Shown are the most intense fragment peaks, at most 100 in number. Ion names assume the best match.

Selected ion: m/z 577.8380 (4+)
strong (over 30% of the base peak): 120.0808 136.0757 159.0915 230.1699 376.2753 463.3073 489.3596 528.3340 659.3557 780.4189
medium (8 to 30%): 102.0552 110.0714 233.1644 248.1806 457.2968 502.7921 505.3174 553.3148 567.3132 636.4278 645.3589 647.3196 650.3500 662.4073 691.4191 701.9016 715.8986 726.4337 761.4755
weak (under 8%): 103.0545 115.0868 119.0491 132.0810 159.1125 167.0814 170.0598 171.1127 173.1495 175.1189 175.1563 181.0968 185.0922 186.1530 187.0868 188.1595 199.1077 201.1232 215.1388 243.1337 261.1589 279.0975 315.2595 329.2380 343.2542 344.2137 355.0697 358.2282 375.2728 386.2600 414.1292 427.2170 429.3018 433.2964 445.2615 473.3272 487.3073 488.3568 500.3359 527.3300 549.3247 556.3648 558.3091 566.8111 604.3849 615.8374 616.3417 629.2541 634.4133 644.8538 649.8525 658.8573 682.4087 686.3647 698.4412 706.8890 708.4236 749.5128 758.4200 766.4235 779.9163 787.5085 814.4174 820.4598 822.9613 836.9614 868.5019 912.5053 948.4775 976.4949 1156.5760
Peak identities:
m/z 376.28: y1
m/z 489.36: y2
m/z 636.43: y3
m/z 749.51: y4
m/z 358.23: b1
m/z 445.26: b2
m/z 647.32: b4
m/z 502.79: b5²⁺
m/z 567.31: b6²⁺
m/z 615.84: b7²⁺
m/z 659.36: b8²⁺
m/z 715.90: b9²⁺
m/z 780.42: b10²⁺
m/z 836.96: b11²⁺
m/z 558.31: b6-H2O²⁺
m/z 650.35: b8-H2O²⁺
m/z 706.89: b9-H2O²⁺
m/z 167.08: PS-H2O internal
m/z 185.09: PS internal
m/z 201.12: SI internal
m/z 215.14: IE-CO internal
m/z 233.16: LF-CO internal
m/z 243.13: IE internal
m/z 261.16: LF internal
m/z 427.22: EPSI internal
m/z 487.31: K(tmt)E internal
m/z 102.06: imm. E
m/z 120.08: imm. F
m/z 230.17: intact tag
m/z 616.34: b7²⁺ isotope
Peptide call: (tmt)-QSSDK(tmt)EPSIELFIK(tmt)
Posterior probability: 0.99
PTMs: a TMT 6/10/11-plex tag on the N-terminus, a TMT 6/10/11-plex tag on K5 and a TMT 6/10/11-plex tag on K14
Formula: C96[13C]12H177N20[15N]3O31
Error: -2.8 ppm
Explained intensity: 53%
Backbone bonds with an ion: 12 of 13
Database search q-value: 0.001
Source protein: Chloride intracellular channel protein (CLIC2, A0A669DZB3)
Measured neutral mass: 2307.323 Da
Order not fixed by the main ion series: S3-D4

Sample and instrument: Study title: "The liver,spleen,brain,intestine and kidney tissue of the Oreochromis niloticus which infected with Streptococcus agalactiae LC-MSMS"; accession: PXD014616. The sample was prepared from Oreochromis niloticus niloticus. Conditions of this sample: fraction: 10. Enzyme used for proteolysis: trypsin. Mass spectrometer Q Exactive, fragmentation HCD.